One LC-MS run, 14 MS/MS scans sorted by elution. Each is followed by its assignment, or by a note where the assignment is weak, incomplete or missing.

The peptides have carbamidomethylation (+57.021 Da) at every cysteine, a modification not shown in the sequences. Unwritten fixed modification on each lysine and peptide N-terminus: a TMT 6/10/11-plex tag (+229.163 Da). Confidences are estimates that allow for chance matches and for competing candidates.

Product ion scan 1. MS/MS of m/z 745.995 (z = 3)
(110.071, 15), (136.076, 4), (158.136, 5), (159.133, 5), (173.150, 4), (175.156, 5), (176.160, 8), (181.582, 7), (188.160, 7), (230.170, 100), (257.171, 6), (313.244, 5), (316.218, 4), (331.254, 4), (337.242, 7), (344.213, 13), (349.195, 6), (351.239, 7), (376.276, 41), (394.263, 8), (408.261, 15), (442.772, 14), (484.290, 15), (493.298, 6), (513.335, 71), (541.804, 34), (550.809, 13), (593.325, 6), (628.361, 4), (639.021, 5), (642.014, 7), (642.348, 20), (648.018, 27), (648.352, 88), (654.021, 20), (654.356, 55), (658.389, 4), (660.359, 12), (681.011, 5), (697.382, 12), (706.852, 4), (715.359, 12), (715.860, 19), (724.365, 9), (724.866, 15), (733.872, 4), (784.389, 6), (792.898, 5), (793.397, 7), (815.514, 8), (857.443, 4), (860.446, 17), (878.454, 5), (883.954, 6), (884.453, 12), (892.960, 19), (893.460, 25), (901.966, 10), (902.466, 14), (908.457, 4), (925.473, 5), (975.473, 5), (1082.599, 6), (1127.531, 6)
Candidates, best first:
  NKNS(+79.97)T(+79.97)DYS(+79.97)DHK, probability 80%
  NKNS(+79.97)TDY(+79.97)S(+79.97)DHK, probability 15%
Ion assignments (top candidate):
376.276 → y_1
513.335 → y_2
257.171 → y_2(2+)
628.361 → y_3
344.213 → b_1
351.239 → b_2(2+)
815.514 → b_3
408.261 → b_3(2+)
697.382 → y_4-H3PO4
349.195 → y_4-H3PO4(2+)
860.446 → y_5-H3PO4
975.473 → y_6-H3PO4
442.772 → b_4-H3PO4(2+)
316.218 → a_1
110.071 → imm(H)
136.076 → imm(Y)
230.170 → whole tag

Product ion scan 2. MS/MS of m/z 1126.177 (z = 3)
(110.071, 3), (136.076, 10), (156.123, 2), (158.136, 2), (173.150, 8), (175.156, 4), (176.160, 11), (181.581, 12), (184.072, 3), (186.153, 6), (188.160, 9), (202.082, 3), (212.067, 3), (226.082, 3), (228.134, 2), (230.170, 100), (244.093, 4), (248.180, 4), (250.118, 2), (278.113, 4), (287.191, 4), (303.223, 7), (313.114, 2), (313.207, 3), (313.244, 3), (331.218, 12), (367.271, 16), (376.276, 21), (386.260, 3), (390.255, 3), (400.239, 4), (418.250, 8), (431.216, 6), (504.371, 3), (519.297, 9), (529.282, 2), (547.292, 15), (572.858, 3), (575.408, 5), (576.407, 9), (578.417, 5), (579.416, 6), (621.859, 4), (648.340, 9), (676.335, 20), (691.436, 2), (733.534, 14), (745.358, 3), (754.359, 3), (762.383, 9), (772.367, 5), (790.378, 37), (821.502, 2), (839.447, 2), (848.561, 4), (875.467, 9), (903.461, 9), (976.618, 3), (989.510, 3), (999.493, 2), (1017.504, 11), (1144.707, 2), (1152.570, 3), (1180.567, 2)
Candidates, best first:
  TSEENINYNS(+79.97)NNSNEN(+0.98)S(+79.97)VQDKK, probability 25%
  TSEENINYNS(+79.97)N(+0.98)NSNENS(+79.97)VQDKK, probability 15%
  TSEENINYNS(+79.97)NNSN(+0.98)ENS(+79.97)VQDKK, probability 15%
  TSEENINYNS(+79.97)NN(+0.98)SNENS(+79.97)VQDKK, probability 15%
  something unlisted, probability 30%
Ion assignments (top candidate):
376.276 → y_1
733.534 → y_2
367.271 → y_2(2+)
848.561 → y_3
976.618 → y_4
331.218 → b_1
418.250 → b_2
547.292 → b_3
676.335 → b_4
790.378 → b_5
903.461 → b_6
1017.504 → b_7
1180.567 → b_8
1144.707 → y_6-H3PO4
572.858 → y_6-H3PO4(2+)
400.239 → b_2-H2O
529.282 → b_3-H2O
772.367 → b_5-H2O
999.493 → b_7-H2O
303.223 → a_1
390.255 → a_2
519.297 → a_3
648.340 → a_4
762.383 → a_5
875.467 → a_6
989.510 → a_7
1152.570 → a_8
184.072 → int. NS-H2O
202.082 → int. NS
226.082 → int. EN-H2O
228.134 → int. NI
244.093 → int. EN
250.118 → int. NY-CO
278.113 → int. NY
136.076 → imm(Y)
230.170 → whole tag

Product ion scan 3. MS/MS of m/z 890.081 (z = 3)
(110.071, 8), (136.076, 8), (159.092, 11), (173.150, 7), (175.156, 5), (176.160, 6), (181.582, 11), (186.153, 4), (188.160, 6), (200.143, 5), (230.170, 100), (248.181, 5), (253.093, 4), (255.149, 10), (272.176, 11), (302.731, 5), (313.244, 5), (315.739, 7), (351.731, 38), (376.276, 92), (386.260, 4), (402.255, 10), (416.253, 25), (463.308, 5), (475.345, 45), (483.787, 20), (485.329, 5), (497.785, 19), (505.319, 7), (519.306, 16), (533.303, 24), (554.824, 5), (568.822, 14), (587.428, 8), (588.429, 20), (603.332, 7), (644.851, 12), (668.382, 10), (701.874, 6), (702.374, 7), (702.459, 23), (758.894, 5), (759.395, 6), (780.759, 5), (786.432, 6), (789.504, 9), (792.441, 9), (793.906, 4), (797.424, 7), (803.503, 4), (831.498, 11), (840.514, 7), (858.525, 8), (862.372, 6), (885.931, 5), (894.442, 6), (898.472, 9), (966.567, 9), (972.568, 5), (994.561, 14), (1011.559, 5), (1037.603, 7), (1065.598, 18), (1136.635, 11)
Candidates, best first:
  KDEYAAS(+79.97)T(+79.97)NNS(+79.97)SNLVK, probability 90%
  KDEYAAS(+79.97)T(+79.97)NNSS(+79.97)NLVK, probability 5%
Backbone bonds with an ion: 10 of 15
Ion assignments (top candidate):
376.276 → y_1
475.345 → y_2
588.429 → y_3
789.504 → y_5
587.428 → b_1
702.459 → b_2
351.731 → b_2(2+)
831.498 → b_3
416.253 → b_3(2+)
994.561 → b_4
497.785 → b_4(2+)
1065.598 → b_5
533.303 → b_5(2+)
1136.635 → b_6
568.822 → b_6(2+)
858.525 → y_6-H3PO4
972.568 → y_7-H3PO4
603.332 → b_7-H3PO4(2+)
803.503 → a_3
966.567 → a_4
1037.603 → a_5
136.076 → imm(Y)
230.170 → whole tag

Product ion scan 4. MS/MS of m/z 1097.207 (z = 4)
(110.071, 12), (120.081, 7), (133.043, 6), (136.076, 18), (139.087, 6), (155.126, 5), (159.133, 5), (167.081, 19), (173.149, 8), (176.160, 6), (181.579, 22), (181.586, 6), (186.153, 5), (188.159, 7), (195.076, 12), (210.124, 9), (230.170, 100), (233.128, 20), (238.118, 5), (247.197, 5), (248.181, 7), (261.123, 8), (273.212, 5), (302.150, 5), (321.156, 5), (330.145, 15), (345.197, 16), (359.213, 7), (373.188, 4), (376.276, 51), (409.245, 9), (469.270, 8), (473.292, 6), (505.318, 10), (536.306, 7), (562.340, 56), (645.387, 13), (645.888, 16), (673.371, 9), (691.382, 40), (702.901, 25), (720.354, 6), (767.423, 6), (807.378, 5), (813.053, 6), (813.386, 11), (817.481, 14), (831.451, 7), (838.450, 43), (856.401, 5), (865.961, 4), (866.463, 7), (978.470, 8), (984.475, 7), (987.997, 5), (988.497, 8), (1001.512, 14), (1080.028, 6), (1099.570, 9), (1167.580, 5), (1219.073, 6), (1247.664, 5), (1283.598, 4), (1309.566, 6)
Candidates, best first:
  DKDKDDEQS(+79.97)EDS(+79.97)NYDECEAS(+79.97)PYFEGEK, probability 60%
  DKDKDDEQS(+79.97)EDSNY(+79.97)DECEAS(+79.97)PYFEGEK, probability 30%
Ion assignments (top candidate):
376.276 → y_1
505.318 → y_2
562.340 → y_3
691.382 → y_4
838.450 → y_5
1001.512 → y_6
345.197 → b_1
817.481 → b_3
409.245 → b_3(2+)
645.387 → b_5(2+)
702.901 → b_6(2+)
767.423 → b_7(2+)
831.451 → b_8(2+)
673.371 → y_4-H2O
1167.580 → y_8-H3PO4
865.961 → b_9-H3PO4(2+)
987.997 → b_11-H3PO4(2+)
233.128 → int. PY-CO
261.123 → int. PY
473.292 → int. KD
120.081 → imm(F)
133.043 → imm(C(cam))
136.076 → imm(Y)
230.170 → whole tag
645.888 → b_5(2+) M+1
866.463 → b_9-H3PO4(2+) M+1
988.497 → b_11-H3PO4(2+) M+1

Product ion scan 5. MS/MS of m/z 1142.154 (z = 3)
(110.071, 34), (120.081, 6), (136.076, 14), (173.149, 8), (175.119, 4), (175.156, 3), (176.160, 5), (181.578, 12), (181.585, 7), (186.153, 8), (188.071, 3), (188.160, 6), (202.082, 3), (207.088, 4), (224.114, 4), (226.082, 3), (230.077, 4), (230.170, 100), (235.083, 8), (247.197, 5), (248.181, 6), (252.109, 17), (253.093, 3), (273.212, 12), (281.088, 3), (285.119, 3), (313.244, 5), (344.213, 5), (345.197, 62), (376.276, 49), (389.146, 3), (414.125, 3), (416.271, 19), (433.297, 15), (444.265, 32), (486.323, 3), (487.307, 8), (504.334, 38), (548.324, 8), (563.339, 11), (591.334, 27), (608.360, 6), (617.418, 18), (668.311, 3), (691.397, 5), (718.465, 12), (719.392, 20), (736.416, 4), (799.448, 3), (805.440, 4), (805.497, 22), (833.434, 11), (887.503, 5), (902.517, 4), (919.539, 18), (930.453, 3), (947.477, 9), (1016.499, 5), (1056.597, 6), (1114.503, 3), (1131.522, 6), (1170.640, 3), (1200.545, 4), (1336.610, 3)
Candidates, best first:
  DVFQNNS(+79.97)DS(+79.97)YIS(+79.97)SNDVNHNSTIQK, probability 20%
  DVFQNNS(+79.97)DS(+79.97)YISS(+79.97)NDVNHNSTIQK, probability 15%
  DVFQNNS(+79.97)DSY(+79.97)IS(+79.97)SNDVNHNSTIQK, probability 15%
  DVFQNNS(+79.97)DS(+79.97)Y(+79.97)ISSNDVNHNSTIQK, probability 15%
  something unlisted, probability 35%
Ion assignments (top candidate):
376.276 → y_1
504.334 → y_2
617.418 → y_3
718.465 → y_4
805.497 → y_5
919.539 → y_6
1056.597 → y_7
1170.640 → y_8
345.197 → b_1
444.265 → b_2
591.334 → b_3
719.392 → b_4
833.434 → b_5
947.477 → b_6
486.323 → y_2-H2O
487.307 → y_2-NH3
902.517 → y_6-NH3
930.453 → b_6-NH3
1016.499 → b_7-H3PO4
1131.522 → b_8-H3PO4
416.271 → a_2
563.339 → a_3
691.397 → a_4
805.440 → a_5
202.082 → int. SN
224.114 → int. NH-CO
230.077 → int. ND
252.109 → int. NH
253.093 → int. IS(+79.97)-CO
281.088 → int. IS(+79.97)
110.071 → imm(H)
120.081 → imm(F)
136.076 → imm(Y)
230.170 → whole tag

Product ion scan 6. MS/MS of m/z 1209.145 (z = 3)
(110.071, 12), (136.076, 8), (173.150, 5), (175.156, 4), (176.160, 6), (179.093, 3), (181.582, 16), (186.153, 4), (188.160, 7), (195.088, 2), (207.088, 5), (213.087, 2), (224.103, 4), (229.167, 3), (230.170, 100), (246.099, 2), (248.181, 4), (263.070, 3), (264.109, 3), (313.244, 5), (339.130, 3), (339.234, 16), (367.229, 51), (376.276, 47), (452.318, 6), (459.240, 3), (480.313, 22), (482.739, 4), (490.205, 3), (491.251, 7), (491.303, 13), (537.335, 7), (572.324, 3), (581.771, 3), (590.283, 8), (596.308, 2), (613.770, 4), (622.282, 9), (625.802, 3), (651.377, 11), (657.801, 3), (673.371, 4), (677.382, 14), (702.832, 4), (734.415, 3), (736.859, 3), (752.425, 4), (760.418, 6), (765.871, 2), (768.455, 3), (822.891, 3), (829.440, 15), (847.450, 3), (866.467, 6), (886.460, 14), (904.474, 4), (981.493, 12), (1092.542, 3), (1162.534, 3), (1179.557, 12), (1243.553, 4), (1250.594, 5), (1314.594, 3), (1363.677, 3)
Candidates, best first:
  HIGNTNDM(+15.99)DAIY(+79.97)NGPS(+79.97)DVS(+79.97)HGST(+79.97)WDK, probability 80%
  HIGNTNDM(+15.99)DAIY(+79.97)NGPS(+79.97)DVS(+79.97)HGS(+79.97)TWDK, probability 15%
Ion assignments (top candidate):
376.276 → y_1
491.303 → y_2
677.382 → y_3
367.229 → b_1
480.313 → b_2
537.335 → b_3
651.377 → b_4
752.425 → b_5
866.467 → b_6
981.493 → b_7
491.251 → b_7(2+)
1243.553 → b_9
622.282 → b_9(2+)
1314.594 → b_10
657.801 → b_10(2+)
760.418 → y_4-H3PO4
847.450 → y_5-H3PO4
904.474 → y_6-H3PO4
734.415 → b_5-H2O
482.739 → b_7-NH3(2+)
1179.557 → b_9-CH4SO
613.770 → b_9-NH3(2+)
1250.594 → b_10-CH4SO
1363.677 → b_11-CH4SO
339.234 → a_1
452.318 → a_2
195.088 → int. HG
263.070 → int. DM(+15.99)
110.071 → imm(H)
136.076 → imm(Y)
230.170 → whole tag

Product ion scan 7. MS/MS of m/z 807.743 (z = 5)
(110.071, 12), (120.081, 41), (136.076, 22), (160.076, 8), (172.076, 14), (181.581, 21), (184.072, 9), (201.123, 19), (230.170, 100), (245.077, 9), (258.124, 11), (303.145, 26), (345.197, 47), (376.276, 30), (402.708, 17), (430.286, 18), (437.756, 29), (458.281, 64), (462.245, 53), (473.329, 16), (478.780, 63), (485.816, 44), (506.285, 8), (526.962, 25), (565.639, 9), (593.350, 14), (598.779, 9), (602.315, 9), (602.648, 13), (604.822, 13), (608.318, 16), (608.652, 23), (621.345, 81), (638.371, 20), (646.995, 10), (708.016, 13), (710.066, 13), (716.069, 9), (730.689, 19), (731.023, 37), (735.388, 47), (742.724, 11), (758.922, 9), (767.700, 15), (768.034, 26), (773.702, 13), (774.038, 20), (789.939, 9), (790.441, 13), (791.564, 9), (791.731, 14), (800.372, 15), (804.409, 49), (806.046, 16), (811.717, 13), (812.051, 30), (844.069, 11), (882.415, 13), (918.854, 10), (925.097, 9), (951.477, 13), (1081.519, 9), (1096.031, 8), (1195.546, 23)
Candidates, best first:
  DLYNS(+79.97)FEDLNES(+79.97)S(+79.97)NDEDTLRHDNYFRK, probability 85%
  something unlisted, probability 15%
Backbone bonds with an ion: 9 of 26
Ion assignments:
376.276 → y_1
478.780 → y_5(2+)
604.822 → y_7(2+)
789.939 → y_10(2+)
526.962 → y_10(3+)
608.318 → y_12(3+)
345.197 → b_1
458.281 → b_2
621.345 → b_3
735.388 → b_4
804.409 → b_5-H3PO4
951.477 → b_6-H3PO4
1195.546 → b_8-H3PO4
430.286 → a_2
593.350 → a_3
245.077 → int. ED
110.071 → imm(H)
120.081 → imm(F)
136.076 → imm(Y)
230.170 → whole tag
608.652 → y_12(3+) M+1
790.441 → y_10(2+) M+1

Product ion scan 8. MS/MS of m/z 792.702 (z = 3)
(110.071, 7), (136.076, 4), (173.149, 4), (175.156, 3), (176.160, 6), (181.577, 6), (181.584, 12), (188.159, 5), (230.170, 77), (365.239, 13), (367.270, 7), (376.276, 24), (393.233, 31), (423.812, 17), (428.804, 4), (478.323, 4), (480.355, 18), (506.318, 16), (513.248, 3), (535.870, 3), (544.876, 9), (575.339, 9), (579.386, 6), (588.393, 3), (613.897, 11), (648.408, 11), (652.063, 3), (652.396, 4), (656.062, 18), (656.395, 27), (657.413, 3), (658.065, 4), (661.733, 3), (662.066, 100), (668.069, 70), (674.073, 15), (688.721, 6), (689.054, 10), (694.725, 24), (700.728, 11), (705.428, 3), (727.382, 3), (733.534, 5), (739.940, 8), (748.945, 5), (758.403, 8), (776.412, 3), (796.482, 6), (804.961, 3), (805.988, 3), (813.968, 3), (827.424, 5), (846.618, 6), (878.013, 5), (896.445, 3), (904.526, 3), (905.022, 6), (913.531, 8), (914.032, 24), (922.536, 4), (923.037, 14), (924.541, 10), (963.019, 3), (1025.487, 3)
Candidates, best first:
  YIS(+79.97)NS(+79.97)S(+79.97)S(+79.97)EILKK, probability 98%
Backbone bonds with an ion: 7 of 11
Ion assignments:
376.276 → y_1
733.534 → y_2
367.270 → y_2(2+)
846.618 → y_3
423.812 → y_3(2+)
480.355 → y_4(2+)
544.876 → y_5(2+)
393.233 → b_1
506.318 → b_2
535.870 → y_5-H2O(2+)
579.386 → y_6-H3PO4(2+)
575.339 → b_3-H3PO4
365.239 → a_1
478.323 → a_2
136.076 → imm(Y)
230.170 → whole tag

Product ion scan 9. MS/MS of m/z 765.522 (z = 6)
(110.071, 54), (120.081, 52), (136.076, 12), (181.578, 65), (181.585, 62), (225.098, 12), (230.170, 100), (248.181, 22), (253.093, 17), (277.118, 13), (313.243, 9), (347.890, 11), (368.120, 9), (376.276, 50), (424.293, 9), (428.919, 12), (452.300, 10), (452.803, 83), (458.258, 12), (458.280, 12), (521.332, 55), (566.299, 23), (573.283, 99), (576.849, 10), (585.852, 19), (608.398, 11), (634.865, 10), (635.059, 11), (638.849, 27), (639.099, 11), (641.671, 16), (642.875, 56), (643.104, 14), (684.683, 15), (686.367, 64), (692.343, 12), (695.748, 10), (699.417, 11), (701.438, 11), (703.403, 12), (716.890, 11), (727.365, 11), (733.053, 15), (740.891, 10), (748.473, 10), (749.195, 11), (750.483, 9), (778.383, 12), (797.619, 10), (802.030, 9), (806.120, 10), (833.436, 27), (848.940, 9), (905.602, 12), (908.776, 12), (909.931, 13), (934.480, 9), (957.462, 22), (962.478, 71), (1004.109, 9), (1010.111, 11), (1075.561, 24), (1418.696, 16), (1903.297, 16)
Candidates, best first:
  NNDIFEILDDHFDEDS(+79.97)DRPEDM(+15.99)NSINEHGNKK as its M+2 isotope, probability 30%
  NNDIFEILDDHFDEDS(+79.97)DRPEDM(+15.99)N(+0.98)SINEHGNKK as its M+1 isotope, probability 25%
  NNDIFEILDDHFDEDSDRPEDM(+15.99)NS(+79.97)INEHGNKK as its M+2 isotope, probability 20%
  NNDIFEILDDHFDEDS(+79.97)DRPEDM(+15.99)NSIN(+0.98)EHGNKK as its M+1 isotope, probability 10%
Ion assignments (top candidate):
376.276 → y_1
424.293 → y_3(2+)
452.803 → y_4(2+)
521.332 → y_5(2+)
347.890 → y_5(3+)
585.852 → y_6(2+)
642.875 → y_7(2+)
428.919 → y_7(3+)
699.417 → y_8(2+)
458.258 → b_2
573.283 → b_3
686.367 → b_4
833.436 → b_5
962.478 → b_6
1075.561 → b_7
1418.696 → b_10
778.383 → b_11(2+)
576.849 → y_6-H2O(2+)
934.480 → a_6
225.098 → int. DH-CO
253.093 → int. DH
277.118 → int. FE
368.120 → int. DDH
110.071 → imm(H)
120.081 → imm(F)
230.170 → whole tag

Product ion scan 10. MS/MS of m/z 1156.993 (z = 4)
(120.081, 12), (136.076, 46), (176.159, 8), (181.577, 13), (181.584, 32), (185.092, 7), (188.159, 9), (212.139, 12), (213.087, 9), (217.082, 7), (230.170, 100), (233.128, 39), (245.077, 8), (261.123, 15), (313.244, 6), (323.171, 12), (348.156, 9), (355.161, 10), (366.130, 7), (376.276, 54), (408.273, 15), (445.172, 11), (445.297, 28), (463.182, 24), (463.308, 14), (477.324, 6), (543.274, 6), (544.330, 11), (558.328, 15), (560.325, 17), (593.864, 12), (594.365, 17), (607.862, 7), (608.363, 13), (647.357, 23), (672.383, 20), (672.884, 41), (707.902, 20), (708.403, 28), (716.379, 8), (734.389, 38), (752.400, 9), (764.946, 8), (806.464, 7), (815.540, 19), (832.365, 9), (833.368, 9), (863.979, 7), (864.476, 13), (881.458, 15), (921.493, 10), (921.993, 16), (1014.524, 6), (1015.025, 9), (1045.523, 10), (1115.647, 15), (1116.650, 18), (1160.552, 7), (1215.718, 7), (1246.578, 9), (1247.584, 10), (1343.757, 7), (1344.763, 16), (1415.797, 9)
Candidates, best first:
  LKDEGNVEALT(+79.97)DDGEEGS(+79.97)IDEADPYSDYFSSDS(+79.97)K, probability 35%
  LKDEGNVEALTDDGEEGS(+79.97)IDEADPY(+79.97)SDYFSSDS(+79.97)K, probability 20%
  LKDEGNVEALT(+79.97)DDGEEGSIDEADPY(+79.97)SDYFSSDS(+79.97)K, probability 15%
  something unlisted, probability 30%
Ion assignments (top candidate):
376.276 → y_1
543.274 → y_2
832.365 → y_5
815.540 → b_3
408.273 → b_3(2+)
1115.647 → b_6
558.328 → b_6(2+)
607.862 → b_7(2+)
1343.757 → b_8
672.383 → b_8(2+)
707.902 → b_9(2+)
445.297 → y_2-H3PO4
560.325 → y_3-H3PO4
647.357 → y_4-H3PO4
734.389 → y_5-H3PO4
881.458 → y_6-H3PO4
1246.578 → y_9-H3PO4
348.156 → int. PYS
366.130 → int. YSD
463.182 → int. DPYS
120.081 → imm(F)
136.076 → imm(Y)
230.170 → whole tag
708.403 → b_9(2+) M+1
833.368 → y_5 M+1
1116.650 → b_6 M+1
1247.584 → y_9-H3PO4 M+1

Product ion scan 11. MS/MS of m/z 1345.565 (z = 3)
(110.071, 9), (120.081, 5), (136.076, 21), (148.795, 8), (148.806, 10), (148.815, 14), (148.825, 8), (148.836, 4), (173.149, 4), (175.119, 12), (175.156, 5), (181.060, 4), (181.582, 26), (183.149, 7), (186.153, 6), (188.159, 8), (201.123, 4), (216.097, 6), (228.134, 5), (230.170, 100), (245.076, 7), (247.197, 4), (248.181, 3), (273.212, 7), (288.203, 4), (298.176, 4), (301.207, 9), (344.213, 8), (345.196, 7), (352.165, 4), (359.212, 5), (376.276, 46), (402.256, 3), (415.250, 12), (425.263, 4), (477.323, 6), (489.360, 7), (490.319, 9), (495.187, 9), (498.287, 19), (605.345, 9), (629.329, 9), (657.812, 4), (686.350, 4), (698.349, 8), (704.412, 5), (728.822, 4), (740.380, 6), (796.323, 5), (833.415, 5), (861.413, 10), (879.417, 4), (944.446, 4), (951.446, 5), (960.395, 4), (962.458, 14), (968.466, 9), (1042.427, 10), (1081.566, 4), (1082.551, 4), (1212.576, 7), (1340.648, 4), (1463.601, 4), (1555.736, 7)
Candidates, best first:
  ANT(+79.97)MSYTYS(+79.97)FDELNY(+79.97)PLSQQMLNNNNSHLR, probability 10%
  ANT(+79.97)MSYTY(+79.97)SFDELNY(+79.97)PLSQQMLNNNNSHLR, probability 10%
  ANT(+79.97)MSYTY(+79.97)S(+79.97)FDELNYPLSQQMLNNNNSHLR, probability 10%
  ANT(+79.97)MSYT(+79.97)YSFDELNY(+79.97)PLSQQMLNNNNSHLR, probability 5%
  something unlisted, probability 65%
Ion assignments (top candidate):
175.119 → y_1
288.203 → y_2
425.263 → y_3
740.380 → y_6
968.466 → y_8
1340.648 → y_11
1555.736 → y_13
301.207 → b_1
415.250 → b_2
951.446 → y_8-NH3
498.287 → b_3-H3PO4
629.329 → b_4-H3PO4
796.323 → b_5-H2O
879.417 → b_6-H3PO4
273.212 → a_1
298.176 → int. PLS
110.071 → imm(H)
120.081 → imm(F)
136.076 → imm(Y)
230.170 → whole tag

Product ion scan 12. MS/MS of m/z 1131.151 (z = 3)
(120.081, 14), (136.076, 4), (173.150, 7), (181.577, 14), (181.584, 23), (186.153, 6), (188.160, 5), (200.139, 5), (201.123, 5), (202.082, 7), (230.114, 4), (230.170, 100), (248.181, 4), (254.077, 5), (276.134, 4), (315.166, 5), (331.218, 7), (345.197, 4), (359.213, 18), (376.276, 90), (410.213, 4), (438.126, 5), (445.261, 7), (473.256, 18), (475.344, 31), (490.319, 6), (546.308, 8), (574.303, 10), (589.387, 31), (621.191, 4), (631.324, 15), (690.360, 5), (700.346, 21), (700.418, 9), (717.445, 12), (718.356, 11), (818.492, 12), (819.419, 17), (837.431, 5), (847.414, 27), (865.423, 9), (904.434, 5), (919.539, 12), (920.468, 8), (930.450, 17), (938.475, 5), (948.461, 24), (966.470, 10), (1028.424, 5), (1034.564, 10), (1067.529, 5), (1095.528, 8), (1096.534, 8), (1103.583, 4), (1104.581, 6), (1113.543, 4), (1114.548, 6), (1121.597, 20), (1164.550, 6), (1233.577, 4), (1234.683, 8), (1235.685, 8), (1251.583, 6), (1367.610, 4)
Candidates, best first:
  ENTGSFTFSS(+79.97)DS(+79.97)NS(+79.97)NLLSDTTQNVK, probability 25%
  ENTGSFTFS(+79.97)S(+79.97)DS(+79.97)NSNLLSDTTQNVK, probability 25%
  ENTGSFTFS(+79.97)S(+79.97)DSNS(+79.97)NLLSDTTQNVK, probability 20%
  ENTGSFTFS(+79.97)SDS(+79.97)NS(+79.97)NLLSDTTQNVK, probability 20%
Ion assignments (top candidate):
376.276 → y_1
475.344 → y_2
589.387 → y_3
717.445 → y_4
818.492 → y_5
919.539 → y_6
1034.564 → y_7
1121.597 → y_8
1234.683 → y_9
359.213 → b_1
473.256 → b_2
574.303 → b_3
631.324 → b_4
718.356 → b_5
865.423 → b_6
966.470 → b_7
1113.543 → b_8
700.418 → y_4-NH3
1103.583 → y_8-H2O
1104.581 → y_8-NH3
700.346 → b_5-H2O
847.414 → b_6-H2O
948.461 → b_7-H2O
1095.528 → b_8-H2O
331.218 → a_1
445.261 → a_2
546.308 → a_3
690.360 → a_5
837.431 → a_6
938.475 → a_7
201.123 → int. LS
230.114 → int. TQ
120.081 → imm(F)
230.170 → whole tag
1096.534 → b_8-H2O M+1
1235.685 → y_9 M+1

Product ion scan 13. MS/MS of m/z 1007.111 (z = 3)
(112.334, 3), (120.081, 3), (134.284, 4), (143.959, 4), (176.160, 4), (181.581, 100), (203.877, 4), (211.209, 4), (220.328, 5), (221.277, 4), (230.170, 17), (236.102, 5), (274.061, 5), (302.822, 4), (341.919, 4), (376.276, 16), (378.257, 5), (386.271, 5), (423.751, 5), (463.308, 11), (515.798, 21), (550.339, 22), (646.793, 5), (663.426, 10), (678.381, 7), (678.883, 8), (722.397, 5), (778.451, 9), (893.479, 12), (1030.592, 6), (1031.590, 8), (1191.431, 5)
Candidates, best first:
  RISIFS(+79.97)DLET(+79.97)S(+79.97)T(+79.97)NIDDISSK, probability 45%
  RIS(+79.97)IFSDLET(+79.97)S(+79.97)T(+79.97)NIDDISSK, probability 35%
  something unlisted, probability 20%
Ion assignments (top candidate):
376.276 → y_1
463.308 → y_2
550.339 → y_3
663.426 → y_4
778.451 → y_5
893.479 → y_6
386.271 → b_1
1030.592 → b_7-H3PO4
515.798 → b_7-H3PO4(2+)
120.081 → imm(F)
230.170 → whole tag

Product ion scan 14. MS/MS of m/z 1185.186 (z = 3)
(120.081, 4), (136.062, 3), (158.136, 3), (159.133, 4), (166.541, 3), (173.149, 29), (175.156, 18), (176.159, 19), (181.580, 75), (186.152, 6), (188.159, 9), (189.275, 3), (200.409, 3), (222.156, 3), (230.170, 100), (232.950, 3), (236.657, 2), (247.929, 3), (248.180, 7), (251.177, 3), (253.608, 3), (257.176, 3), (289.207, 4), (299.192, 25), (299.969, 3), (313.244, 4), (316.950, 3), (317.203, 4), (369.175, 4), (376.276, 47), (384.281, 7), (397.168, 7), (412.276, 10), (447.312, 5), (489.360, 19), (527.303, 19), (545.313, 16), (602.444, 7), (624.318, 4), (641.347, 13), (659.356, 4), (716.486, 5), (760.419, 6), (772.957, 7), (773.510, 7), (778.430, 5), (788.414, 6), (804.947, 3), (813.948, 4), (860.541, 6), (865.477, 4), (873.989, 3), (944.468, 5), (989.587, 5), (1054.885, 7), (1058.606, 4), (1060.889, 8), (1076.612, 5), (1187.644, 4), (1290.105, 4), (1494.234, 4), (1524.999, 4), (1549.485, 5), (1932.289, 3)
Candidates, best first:
  S(+79.97)LDNFS(+79.97)S(+79.97)NLFDSDKES(+79.97)ESGNIIK, probability 65%
  S(+79.97)LDNFS(+79.97)S(+79.97)NLFDS(+79.97)DKESESGNIIK, probability 20%
  S(+79.97)LDNFS(+79.97)SNLFDS(+79.97)DKES(+79.97)ESGNIIK, probability 5%
  S(+79.97)LDNFSS(+79.97)NLFDS(+79.97)DKES(+79.97)ESGNIIK, probability 5%
Ion assignments (top candidate):
376.276 → y_1
489.360 → y_2
602.444 → y_3
716.486 → y_4
773.510 → y_5
860.541 → y_6
989.587 → y_7
397.168 → b_1
1058.606 → y_8-H3PO4
1187.644 → y_9-H3PO4
772.957 → y_10-H3PO4(2+)
873.989 → y_12-H3PO4(2+)
412.276 → b_2-H3PO4
527.303 → b_3-H3PO4
641.347 → b_4-H3PO4
788.414 → b_5-H3PO4
369.175 → a_1
120.081 → imm(F)
230.170 → whole tag

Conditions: Organism: Plasmodium falciparum 3D7. Saponin-lysed schizont pellets, urea lysis, LysC/trypsin digestion, TMT10plex labelling and pooling, SMOAC (TiO2 then Fe-NTA) phosphopeptide enrichment, basic reversed-phase fractionation; Orbitrap Eclipse with HCD MS2 or SPS-MS3 acquisition. Sample details: strain: 3D7 DiCre PP7-HA:loxP; material: schizonts (saponin-lysed parasite pellet); medium: RPMI 1640 with Albumax II in human erythrocytes; extract: SMOAC phosphopeptide enrichment, basic reversed-phase fractionation; tmt channels: vehicle (DMSO) vs rapamycin-induced PP7 disruption, 5 each; fraction: fraction 4. Protease used: trypsin. Instrument used: Orbitrap Eclipse. Fragmentation used: HCD.